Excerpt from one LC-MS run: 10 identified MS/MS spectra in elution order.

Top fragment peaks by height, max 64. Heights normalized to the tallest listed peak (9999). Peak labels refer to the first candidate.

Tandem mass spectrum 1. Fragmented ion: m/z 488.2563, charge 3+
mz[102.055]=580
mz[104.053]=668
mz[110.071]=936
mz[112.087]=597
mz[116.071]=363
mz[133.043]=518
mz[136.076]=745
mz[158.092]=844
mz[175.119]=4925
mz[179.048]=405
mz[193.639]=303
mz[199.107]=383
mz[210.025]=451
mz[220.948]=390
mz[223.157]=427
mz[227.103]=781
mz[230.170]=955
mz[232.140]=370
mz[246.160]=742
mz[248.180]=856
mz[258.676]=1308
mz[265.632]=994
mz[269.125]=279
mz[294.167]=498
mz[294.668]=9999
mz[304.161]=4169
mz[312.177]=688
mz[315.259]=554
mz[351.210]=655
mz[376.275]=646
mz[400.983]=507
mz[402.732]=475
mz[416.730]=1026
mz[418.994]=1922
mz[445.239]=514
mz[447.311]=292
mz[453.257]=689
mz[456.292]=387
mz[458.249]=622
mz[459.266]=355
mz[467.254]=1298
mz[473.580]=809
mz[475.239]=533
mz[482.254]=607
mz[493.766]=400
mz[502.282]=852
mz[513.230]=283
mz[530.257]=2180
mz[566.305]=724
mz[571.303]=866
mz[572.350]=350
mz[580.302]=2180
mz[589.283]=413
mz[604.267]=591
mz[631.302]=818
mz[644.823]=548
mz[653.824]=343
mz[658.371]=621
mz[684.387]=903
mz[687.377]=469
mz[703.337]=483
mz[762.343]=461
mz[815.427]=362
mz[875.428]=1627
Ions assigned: 102.055 immonium E; 104.053 immonium M; 112.087 immonium R-NH3; 158.092 y1-NH3+; 175.119 y1+; 193.639 b1++; 199.107 internal-TP; 227.103 internal-PE; 230.170 intact tag; 265.632 y4++; 294.668 b3++; 304.161 y2+; 351.210 b4++; 416.730 b5++; 458.249 b6-H2O++; 467.254 b6++; 482.254 precursor-H2O+++; 513.230 y4-NH3+; 530.257 y4+; 571.303 b3-NH3+; 580.302 b8++; 631.302 y5+; 644.823 b9++; 684.387 b4-NH3+; 762.343 y6+; 815.427 b5-NH3+; 875.428 y7+
Peptide: (tmt)-RSDLMTPEER, probability 99%
Modified residues: a TMT 6/10/11-plex tag on the N-terminus
Matched intensity: 64%
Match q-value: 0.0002
Residues whose order the peaks leave open: S2-D3, P7-E8
Another precursor seems to contribute: (tmt)-SGQVGVVDEQGR (3+, m/z 487.26): 232.140 y2+; 502.282 b3+; 604.267 y5+; 658.371 b5+; 703.337 y6+

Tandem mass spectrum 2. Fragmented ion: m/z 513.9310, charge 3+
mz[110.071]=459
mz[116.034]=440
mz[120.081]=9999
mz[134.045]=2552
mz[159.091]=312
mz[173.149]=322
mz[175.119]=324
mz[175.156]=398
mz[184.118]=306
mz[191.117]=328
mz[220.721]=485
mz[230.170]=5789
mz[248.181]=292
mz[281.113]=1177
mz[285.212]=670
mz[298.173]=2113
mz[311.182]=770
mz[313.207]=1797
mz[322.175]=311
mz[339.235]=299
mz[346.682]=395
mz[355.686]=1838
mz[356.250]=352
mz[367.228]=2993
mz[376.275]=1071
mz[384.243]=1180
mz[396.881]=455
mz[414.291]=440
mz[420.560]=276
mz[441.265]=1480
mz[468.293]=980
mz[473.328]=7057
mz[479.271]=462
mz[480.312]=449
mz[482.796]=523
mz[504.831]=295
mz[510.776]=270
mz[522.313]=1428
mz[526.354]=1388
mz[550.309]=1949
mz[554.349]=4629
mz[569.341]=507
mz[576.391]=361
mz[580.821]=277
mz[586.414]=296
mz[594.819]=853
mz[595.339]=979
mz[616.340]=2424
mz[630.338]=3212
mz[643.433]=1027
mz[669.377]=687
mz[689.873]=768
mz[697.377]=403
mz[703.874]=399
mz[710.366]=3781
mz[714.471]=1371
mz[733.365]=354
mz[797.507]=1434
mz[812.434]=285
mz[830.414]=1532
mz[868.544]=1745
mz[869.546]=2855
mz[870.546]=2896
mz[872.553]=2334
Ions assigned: 110.071 immonium H; 116.034 y1-H2O+; 120.081 immonium F; 134.045 y1+; 184.118 b1++; 230.170 intact tag; 281.113 y2+; 298.173 b3++; 311.182 internal-PGR; 339.235 a1+; 346.682 b4-H2O++; 355.686 b4++; 367.228 b1+; 479.271 internal-PGRPA; 480.312 b2+; 510.776 b7++; 550.309 internal-PGRPAA; 594.819 b9++; 595.339 b3+; 630.338 b10++; 703.874 b11++; 710.366 b4+; 733.365 y7+; 830.414 y8+
Peptide: (tmt)-HLDDPGRPAAFD, probability 99%
Modified residues: a TMT 6/10/11-plex tag on the N-terminus
Matched intensity: 48%
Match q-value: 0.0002
Residues whose order the peaks leave open: G6-R7, P8-A9

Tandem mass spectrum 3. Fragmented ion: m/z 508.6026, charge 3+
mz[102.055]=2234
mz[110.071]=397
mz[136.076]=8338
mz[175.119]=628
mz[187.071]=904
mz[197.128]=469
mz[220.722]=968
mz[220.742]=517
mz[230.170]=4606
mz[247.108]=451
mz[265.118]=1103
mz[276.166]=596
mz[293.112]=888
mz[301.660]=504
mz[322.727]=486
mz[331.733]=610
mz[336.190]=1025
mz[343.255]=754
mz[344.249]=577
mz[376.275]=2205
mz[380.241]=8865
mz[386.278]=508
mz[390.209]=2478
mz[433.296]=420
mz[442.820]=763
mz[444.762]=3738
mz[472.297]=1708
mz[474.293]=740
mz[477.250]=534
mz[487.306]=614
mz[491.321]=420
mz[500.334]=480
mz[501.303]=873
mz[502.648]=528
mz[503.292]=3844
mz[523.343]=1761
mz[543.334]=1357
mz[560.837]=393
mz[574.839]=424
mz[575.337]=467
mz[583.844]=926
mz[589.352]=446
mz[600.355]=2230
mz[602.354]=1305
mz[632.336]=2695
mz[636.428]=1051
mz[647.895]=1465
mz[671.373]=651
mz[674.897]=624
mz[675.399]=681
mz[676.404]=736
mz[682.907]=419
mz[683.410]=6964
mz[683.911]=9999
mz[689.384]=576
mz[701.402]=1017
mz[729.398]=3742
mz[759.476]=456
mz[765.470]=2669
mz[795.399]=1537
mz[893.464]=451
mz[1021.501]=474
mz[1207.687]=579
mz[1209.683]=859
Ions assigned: 102.055 immonium E; 136.076 immonium Y; 175.119 y1+; 230.170 intact tag; 276.166 y2+; 343.255 b1+; 390.209 y3+; 472.297 b2+; 503.292 y4+; 543.334 b3+; 600.355 b4+; 632.336 y5+; 701.402 a5+; 729.398 b5+; 795.399 y6+; 1021.501 b7+
Peptide: (tmt)-IEAGEYEINTR, probability 99%
Modified residues: a TMT 6/10/11-plex tag on the N-terminus
Matched intensity: 38%
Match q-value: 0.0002
Protein: Negative regulator of flagellin synthesis (flgM, A0ABX6NJ50)
Residues: 78-88
Residues whose order the peaks leave open: none

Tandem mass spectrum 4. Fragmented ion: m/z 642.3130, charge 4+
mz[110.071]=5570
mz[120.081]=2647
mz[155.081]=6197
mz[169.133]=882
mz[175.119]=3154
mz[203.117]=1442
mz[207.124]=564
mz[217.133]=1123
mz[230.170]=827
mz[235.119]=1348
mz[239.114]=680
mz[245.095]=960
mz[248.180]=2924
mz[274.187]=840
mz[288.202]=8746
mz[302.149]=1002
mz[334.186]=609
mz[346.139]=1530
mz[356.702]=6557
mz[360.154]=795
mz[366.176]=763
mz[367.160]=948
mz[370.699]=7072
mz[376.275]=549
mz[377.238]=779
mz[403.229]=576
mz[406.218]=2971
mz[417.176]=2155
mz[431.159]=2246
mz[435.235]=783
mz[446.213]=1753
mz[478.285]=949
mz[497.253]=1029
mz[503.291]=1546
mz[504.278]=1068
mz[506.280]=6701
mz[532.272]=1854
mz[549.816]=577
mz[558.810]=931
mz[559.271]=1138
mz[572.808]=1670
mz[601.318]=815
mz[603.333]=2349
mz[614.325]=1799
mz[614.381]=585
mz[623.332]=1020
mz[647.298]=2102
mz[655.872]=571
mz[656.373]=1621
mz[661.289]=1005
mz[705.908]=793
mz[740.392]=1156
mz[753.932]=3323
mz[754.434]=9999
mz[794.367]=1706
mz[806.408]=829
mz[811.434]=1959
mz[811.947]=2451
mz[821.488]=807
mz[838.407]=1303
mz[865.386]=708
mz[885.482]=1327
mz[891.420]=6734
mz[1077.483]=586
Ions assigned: 110.071 immonium H; 120.081 immonium F; 175.119 y1+; 207.124 internal-PH-CO; 230.170 intact tag; 235.119 internal-PH; 239.114 internal-HT; 245.095 internal-PM(ox); 288.202 y2+; 334.186 internal-PVH; 360.154 internal-DPF; 370.699 b4++; 377.238 b1+; 403.229 y3+; 406.218 b5++; 417.176 internal-TPM(ox)A; 431.159 internal-PM(ox)AD; 435.235 internal-PVHT; 446.213 y7++; 478.285 a2+; 497.253 b11+++; 504.278 b7++; 506.280 b2+; 532.272 y4+; 559.271 b13+++; 572.808 b8++; 603.333 b3+; 614.325 b9-H2O++; 623.332 b9++; 647.298 y5+; 661.289 y11++; 740.392 b4+; 794.367 y6+; 811.434 b5+; 838.407 b13++; 891.420 y7+; 1077.483 y9+
Peptide: (tmt)-FEPHAPVHTPM(ox)ADPFDEDLR, probability 99%
Modified residues: a TMT 6/10/11-plex tag on the N-terminus and oxidation on M11
Matched intensity: 61%
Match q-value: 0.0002
Residues whose order the peaks leave open: P6-V7, P10-M11, A12-D13

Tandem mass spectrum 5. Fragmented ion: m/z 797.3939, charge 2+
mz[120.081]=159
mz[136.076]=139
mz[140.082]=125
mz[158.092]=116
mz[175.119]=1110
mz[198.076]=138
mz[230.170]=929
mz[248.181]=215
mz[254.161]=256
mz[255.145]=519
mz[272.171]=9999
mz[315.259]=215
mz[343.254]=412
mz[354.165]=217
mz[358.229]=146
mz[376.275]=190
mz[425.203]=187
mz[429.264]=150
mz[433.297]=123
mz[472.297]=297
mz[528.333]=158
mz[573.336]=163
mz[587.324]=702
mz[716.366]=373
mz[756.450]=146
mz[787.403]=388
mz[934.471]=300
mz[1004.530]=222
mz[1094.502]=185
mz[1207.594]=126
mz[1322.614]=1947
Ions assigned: 120.081 immonium F; 158.092 y1-NH3+; 175.119 y1+; 230.170 intact tag; 254.161 y2-H2O+; 255.145 y2-NH3+; 272.171 y2+; 315.259 a1+; 343.254 b1+; 472.297 b2+; 587.324 b3+; 716.366 b4+; 787.403 b5+; 934.471 b6+; 1094.502 b7+; 1207.594 b8+; 1322.614 b9+
Peptide: (tmt)-IEDEAFC(cam)LDPR, probability 99%
Modified residues: a TMT 6/10/11-plex tag on the N-terminus and carbamidomethylation on C7
Matched intensity: 89%
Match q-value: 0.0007
Protein: L-seryl-tRNA(Sec) selenium transferase (selA, A0ABX6NFL0)
Residues: 438-448
Residues whose order the peaks leave open: none

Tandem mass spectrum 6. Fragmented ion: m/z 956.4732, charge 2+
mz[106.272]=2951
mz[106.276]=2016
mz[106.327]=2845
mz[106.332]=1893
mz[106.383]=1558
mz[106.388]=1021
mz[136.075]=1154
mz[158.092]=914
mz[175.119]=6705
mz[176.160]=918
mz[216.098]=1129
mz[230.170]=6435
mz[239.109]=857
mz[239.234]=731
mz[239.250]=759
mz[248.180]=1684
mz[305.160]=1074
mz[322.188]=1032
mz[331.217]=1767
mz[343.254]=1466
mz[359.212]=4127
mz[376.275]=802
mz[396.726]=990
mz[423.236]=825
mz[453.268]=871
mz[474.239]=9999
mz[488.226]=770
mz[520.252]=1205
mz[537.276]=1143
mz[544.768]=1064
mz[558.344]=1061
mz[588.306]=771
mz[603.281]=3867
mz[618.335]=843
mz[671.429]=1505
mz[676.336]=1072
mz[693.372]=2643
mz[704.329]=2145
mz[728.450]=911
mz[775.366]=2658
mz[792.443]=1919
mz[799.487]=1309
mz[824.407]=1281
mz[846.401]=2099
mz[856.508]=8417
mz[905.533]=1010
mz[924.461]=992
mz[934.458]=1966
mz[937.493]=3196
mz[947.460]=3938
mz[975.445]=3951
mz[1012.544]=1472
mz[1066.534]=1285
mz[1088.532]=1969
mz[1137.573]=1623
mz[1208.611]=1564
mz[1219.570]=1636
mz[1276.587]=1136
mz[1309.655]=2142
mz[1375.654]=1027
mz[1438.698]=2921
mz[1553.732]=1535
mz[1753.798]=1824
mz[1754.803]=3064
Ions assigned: 158.092 y1-NH3+; 175.119 y1+; 216.098 internal-NT; 230.170 intact tag; 305.160 y2-NH3+; 322.188 y2+; 331.217 a1+; 359.212 b1+; 423.236 y3+; 474.239 b2+; 520.252 y4-NH3+; 537.276 y4+; 603.281 b3+; 618.335 y5-H2O+; 676.336 y6-NH3+; 693.372 y6+; 704.329 b4+; 775.366 b5+; 824.407 y7+; 846.401 b6+; 937.493 y8+; 947.460 precursor-H2O++; 975.445 b7+; 1066.534 y9+; 1088.532 b8+; 1137.573 y10+; 1208.611 y11+; 1219.570 b9+; 1276.587 b10+; 1309.655 y12+; 1375.654 b11+; 1438.698 y13+; 1553.732 y14+
Peptide: (tmt)-EDETAAELMGVNTFR, probability 99%
Modified residues: a TMT 6/10/11-plex tag on the N-terminus
Matched intensity: 62%
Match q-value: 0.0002
Protein: Branched-chain amino acid ABC transporter permease (livM, A0A6P1ZNQ5)
Residues: 284-298
Residues whose order the peaks leave open: none

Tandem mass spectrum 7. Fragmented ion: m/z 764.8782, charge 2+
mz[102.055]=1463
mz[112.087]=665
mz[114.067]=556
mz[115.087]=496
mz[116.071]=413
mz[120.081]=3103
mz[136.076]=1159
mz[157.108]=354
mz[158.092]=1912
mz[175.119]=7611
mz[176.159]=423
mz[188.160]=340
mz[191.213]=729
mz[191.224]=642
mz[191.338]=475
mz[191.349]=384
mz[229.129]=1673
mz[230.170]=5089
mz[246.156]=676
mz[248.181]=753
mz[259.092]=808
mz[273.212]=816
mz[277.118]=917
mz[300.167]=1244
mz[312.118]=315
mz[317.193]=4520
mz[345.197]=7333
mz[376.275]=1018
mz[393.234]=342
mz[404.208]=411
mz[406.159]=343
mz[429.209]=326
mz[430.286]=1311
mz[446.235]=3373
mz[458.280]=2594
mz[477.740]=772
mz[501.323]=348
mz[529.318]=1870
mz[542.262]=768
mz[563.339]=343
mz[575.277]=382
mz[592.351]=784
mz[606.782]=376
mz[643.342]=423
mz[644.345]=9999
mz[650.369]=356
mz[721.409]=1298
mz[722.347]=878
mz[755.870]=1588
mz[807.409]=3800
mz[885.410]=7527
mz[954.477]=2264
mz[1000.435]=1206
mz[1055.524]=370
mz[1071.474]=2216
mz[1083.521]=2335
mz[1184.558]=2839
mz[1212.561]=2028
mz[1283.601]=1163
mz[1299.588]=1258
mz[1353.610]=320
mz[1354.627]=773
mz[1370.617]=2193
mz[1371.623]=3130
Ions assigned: 102.055 immonium E; 112.087 immonium R-NH3; 120.081 immonium F; 136.076 immonium Y; 157.108 y1-H2O+; 158.092 y1-NH3+; 175.119 y1+; 229.129 y2-NH3+; 230.170 intact tag; 246.156 y2+; 259.092 internal-EE; 277.118 internal-FE; 300.167 y3-NH3+; 317.193 y3+; 345.197 b1+; 406.159 internal-FEE; 429.209 y4-NH3+; 430.286 a2+; 446.235 y4+; 458.280 b2+; 501.323 a3+; 529.318 b3+; 575.277 y5+; 644.345 b4+; 722.347 y6+; 755.870 precursor-H2O++; 807.409 b5+; 885.410 y7+; 954.477 b6+; 1000.435 y8+; 1055.524 a7+; 1071.474 y9+; 1083.521 b7+; 1184.558 y10+; 1212.561 b8+; 1283.601 b9+; 1354.627 b10+
Peptide: (tmt)-DLADYFEEAAR, probability 99%
Modified residues: a TMT 6/10/11-plex tag on the N-terminus
Matched intensity: 81%
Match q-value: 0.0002
Protein: Aspartyl/glutamyl-tRNA(Asn/Gln) amidotransferase subunit B (gatB, A0A6P1ZJX9)
Residues: 325-335
Residues whose order the peaks leave open: none

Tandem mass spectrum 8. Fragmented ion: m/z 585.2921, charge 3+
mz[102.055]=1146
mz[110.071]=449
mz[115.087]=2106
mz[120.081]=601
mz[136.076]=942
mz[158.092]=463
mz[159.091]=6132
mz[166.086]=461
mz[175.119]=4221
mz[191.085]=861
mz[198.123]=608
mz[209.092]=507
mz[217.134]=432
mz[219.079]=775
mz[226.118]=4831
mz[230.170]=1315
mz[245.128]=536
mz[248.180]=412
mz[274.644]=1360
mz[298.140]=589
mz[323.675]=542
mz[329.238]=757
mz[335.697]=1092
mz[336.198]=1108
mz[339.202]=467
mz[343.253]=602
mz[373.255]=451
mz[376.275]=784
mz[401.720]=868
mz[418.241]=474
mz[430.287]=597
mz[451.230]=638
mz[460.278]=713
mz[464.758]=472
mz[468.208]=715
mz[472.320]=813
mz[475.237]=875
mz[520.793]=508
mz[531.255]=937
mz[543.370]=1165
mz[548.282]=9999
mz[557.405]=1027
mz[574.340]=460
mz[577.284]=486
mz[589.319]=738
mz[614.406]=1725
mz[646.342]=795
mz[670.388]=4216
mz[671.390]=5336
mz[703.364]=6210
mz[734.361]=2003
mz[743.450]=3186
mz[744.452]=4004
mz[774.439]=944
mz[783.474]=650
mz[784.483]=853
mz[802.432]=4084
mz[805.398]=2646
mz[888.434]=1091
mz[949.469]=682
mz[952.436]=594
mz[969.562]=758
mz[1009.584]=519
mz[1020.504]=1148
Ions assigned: 102.055 immonium E; 120.081 immonium F; 158.092 y1-NH3+; 159.091 immonium W; 175.119 y1+; 191.085 internal-M(ox)A-CO; 217.134 internal-PF-CO; 219.079 internal-M(ox)A; 226.118 y3++; 230.170 intact tag; 245.128 internal-PF; 274.644 y4++; 329.238 b1+; 451.230 y3+; 460.278 b2+; 468.208 y7-NH3++; 531.255 y4-NH3+; 548.282 y4+; 589.319 b3+; 646.342 b4+; 703.364 b5+; 734.361 y5+; 774.439 a6+; 802.432 b6+; 805.398 y6+; 888.434 y7-CH4SO+; 949.469 b7+; 952.436 y7+; 1020.504 b8+
Peptide: (tmt)-VMEGGVM(ox)AWPFER, probability 99%
Modified residues: a TMT 6/10/11-plex tag on the N-terminus and oxidation on M7
Matched intensity: 59%
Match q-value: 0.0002
Residues whose order the peaks leave open: F11-E12
Another precursor seems to contribute: (tmt)-LSIAEPQLPAEVVR (3+, m/z 584.35): 373.255 y3+; 430.287 b2+; 543.370 b3+; 614.406 b4+; 670.388 y6+; 743.450 b5+; 783.474 y7+

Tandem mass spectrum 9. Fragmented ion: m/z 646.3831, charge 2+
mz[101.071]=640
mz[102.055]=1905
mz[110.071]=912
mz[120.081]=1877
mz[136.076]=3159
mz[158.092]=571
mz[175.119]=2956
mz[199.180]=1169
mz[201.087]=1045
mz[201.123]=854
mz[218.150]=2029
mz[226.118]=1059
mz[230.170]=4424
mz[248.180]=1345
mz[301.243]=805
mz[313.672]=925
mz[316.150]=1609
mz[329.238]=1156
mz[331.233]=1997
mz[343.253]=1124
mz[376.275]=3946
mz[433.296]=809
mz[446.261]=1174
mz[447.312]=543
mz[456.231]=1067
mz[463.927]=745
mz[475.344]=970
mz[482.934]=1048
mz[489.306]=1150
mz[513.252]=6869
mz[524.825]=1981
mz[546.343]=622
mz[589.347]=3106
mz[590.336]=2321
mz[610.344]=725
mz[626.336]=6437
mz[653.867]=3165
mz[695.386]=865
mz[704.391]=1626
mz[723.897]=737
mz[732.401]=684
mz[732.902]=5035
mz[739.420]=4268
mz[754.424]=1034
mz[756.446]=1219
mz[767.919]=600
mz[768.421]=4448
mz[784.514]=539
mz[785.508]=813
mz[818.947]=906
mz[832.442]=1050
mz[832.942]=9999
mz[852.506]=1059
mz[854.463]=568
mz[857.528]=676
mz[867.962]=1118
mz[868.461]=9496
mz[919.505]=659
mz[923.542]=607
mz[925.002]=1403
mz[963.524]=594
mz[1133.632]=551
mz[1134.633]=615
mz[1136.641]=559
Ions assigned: 101.071 immonium Q; 102.055 immonium E; 120.081 immonium F; 158.092 y1-NH3+; 175.119 y1+; 230.170 intact tag; 301.243 a1+; 329.238 b1+; 784.514 b5+; 832.442 y7-H2O+; 963.524 y8+
Peptide: (tmt)-VITQLFGER, probability 90%
Modified residues: a TMT 6/10/11-plex tag on the N-terminus
Matched intensity: 14%
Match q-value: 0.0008
Protein: Pyruvate:ferredoxin oxidoreductase (nifJ, A0ABX6NC80)
Residues: 820-828
Residues whose order the peaks leave open: I2-L5, F6-E8

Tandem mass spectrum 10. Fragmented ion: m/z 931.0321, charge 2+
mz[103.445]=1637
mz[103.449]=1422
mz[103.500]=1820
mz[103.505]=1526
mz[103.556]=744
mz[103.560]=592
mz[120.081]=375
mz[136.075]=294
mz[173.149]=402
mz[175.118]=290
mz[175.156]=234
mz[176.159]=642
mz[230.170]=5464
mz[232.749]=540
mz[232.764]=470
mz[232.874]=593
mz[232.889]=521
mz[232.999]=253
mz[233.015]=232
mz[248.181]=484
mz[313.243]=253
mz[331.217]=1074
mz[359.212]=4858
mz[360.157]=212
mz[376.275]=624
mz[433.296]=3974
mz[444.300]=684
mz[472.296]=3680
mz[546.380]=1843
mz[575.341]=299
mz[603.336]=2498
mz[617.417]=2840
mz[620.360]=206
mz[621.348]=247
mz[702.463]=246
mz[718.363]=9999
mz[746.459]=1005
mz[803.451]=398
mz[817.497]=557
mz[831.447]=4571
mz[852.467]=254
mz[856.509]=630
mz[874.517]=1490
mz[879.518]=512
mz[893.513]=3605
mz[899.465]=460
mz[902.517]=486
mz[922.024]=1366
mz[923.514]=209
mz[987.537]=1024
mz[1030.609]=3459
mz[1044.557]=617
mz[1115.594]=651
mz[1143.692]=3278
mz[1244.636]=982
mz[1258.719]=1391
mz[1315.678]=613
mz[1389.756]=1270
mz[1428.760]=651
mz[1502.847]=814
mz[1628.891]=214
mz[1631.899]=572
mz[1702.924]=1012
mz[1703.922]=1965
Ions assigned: 230.170 intact tag; 331.217 a1+; 359.212 b1+; 360.157 internal-LMD; 433.296 y2+; 444.300 a2+; 472.296 b2+; 546.380 y3+; 575.341 a3+; 603.336 b3+; 617.417 y4+; 621.348 y11-NH3++; 718.363 b4+; 746.459 y5+; 803.451 a5+; 817.497 y6+; 831.447 b5+; 856.509 y7-H2O+; 874.517 y7+; 893.513 b13++; 922.024 precursor-H2O++; 987.537 b7+; 1030.609 y9+; 1044.557 b8+; 1115.594 b9+; 1143.692 y10+; 1244.636 b10+; 1258.719 y11+; 1315.678 b11+; 1389.756 y12+; 1428.760 b12+; 1502.847 y13+
Peptide: (tmt)-ELMDIVGGAEALK(tmt)G, probability 99%
Modified residues: a TMT 6/10/11-plex tag on the N-terminus and a TMT 6/10/11-plex tag on K13
Matched intensity: 77%
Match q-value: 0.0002
Protein: ATP synthase gamma chain (atpG, A0A6P1ZK43)
Residues: 282-295
Residues whose order the peaks leave open: V6-G7

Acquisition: The sample derives from Oceanidesulfovibrio marinus. Recorded for this sample: run type: fraction series; strain: CS1; material: cells. The enzyme used for digestion was trypsin. Fragmentation: HCD; instrument: Q Exactive Plus.